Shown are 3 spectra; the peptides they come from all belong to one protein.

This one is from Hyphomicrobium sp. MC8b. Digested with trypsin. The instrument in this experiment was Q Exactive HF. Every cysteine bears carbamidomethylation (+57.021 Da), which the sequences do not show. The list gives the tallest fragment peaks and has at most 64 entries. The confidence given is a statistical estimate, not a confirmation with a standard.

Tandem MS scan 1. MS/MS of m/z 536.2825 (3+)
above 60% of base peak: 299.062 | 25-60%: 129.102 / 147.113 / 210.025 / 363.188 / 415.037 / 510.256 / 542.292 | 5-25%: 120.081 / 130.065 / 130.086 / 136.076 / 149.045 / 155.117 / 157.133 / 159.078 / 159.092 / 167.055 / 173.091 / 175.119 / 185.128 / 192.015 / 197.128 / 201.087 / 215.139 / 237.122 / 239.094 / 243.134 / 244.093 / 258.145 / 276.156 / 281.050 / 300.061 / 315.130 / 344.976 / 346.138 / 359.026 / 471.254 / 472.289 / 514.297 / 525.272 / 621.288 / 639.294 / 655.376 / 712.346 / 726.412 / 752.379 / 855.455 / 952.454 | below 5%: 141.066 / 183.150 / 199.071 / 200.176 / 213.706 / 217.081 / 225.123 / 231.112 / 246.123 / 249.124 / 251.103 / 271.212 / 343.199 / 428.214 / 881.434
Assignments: 147.11: y1 +K | 276.16: y2 +E | 363.19: y3 +S | 510.26: y4 +F | 639.29: y5 +E | 752.38: y6 +L | 881.43: y7 +E | 952.45: y8 +A | 343.20: b3 +KVD | 471.25: b4 +Q | 542.29: b5 +A | 655.38: b6 +L | 726.41: b7 +A | 855.46: b8 +E | 129.10: y1-H2O | 130.09: y1-NH3 | 258.15: y2-H2O | 173.09: y3-H2O^2 | 621.29: y5-H2O | 525.27: b5-NH3 | 200.18: a2 | 514.30: a5 | 315.13: internal DQA | 428.21: internal DQAL | 120.08: immonium F
Peptide: KVDQALAELEFSEK (prob. 0.99)

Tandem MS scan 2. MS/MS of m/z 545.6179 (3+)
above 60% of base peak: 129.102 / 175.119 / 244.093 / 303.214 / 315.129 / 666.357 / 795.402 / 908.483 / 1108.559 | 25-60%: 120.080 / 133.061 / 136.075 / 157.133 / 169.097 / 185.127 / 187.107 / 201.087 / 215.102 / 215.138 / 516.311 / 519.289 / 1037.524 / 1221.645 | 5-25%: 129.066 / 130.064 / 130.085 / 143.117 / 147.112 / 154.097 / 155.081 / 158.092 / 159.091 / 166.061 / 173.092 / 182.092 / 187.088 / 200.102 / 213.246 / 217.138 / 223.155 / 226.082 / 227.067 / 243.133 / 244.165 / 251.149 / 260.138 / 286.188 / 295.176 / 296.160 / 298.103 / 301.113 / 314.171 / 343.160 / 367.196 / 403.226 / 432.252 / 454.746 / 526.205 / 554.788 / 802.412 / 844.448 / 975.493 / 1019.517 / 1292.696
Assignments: 175.12: y1 +R | 303.21: y2 +K | 432.25: y3 +E | 519.29: y4 +S | 666.36: y5 +F | 795.40: y6 +E | 908.48: y7 +L | 454.75: y7^2 | 1037.52: y8 +E | 1108.56: y9 +A | 554.79: y9^2 | 1221.65: y10 +L | 1292.70: y11 +A | 215.10: b2 +VD | 343.16: b3 +Q | 158.09: y1-NH3 | 286.19: y2-NH3 | 1019.52: y8-H2O | 187.11: a2 | 157.13: internal AL-CO | 173.09: internal AE-CO | 185.13: internal AL | 200.10: internal QA | 201.09: internal AE | 215.14: internal EL-CO | 243.13: internal EL | 244.09: internal DQ | 296.16: internal LAE-H2O | 314.17: internal LAE | 315.13: internal DQA | 120.08: immonium F
Peptide: VDQALAELEFSEKR (prob. 0.99)

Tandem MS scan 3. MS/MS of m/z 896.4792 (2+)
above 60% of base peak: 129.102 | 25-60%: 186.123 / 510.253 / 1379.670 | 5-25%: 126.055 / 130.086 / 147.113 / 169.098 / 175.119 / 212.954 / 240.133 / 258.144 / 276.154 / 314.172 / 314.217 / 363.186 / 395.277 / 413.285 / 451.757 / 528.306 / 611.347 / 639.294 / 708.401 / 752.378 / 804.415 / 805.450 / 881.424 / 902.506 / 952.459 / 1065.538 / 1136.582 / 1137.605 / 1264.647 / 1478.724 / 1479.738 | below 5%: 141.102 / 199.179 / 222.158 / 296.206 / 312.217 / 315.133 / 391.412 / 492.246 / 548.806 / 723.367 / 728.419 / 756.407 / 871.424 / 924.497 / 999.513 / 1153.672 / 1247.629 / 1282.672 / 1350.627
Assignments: 147.11: y1 +K | 276.15: y2 +E | 363.19: y3 +S | 510.25: y4 +F | 639.29: y5 +E | 752.38: y6 +L | 881.42: y7 +E | 952.46: y8 +A | 1065.54: y9 +L | 1136.58: y10 +A | 1264.65: y11 +Q | 1379.67: y12 +D | 1478.72: y13 +V | 186.12: b2 +GK | 314.22: b3 +K | 413.29: b4 +V | 528.31: b5 +D | 129.10: y1-H2O | 130.09: y1-NH3 | 258.14: y2-H2O | 492.25: y4-H2O | 169.10: b2-NH3 | 296.21: b3-H2O | 395.28: b4-H2O | 314.17: internal LAE
Peptide: GKKVDQALAELEFSEK (prob. 0.99)

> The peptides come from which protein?
Large ribosomal subunit protein uL22 (rplV, N0B3V7, Hyphomicrobium denitrificans).

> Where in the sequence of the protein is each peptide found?
GKKVDQALAELEFSEK (38-53), KVDQALAELEFSEK (40-53), VDQALAELEFSEKR (41-54).

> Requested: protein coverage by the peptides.
17 of its 149 residues (11%).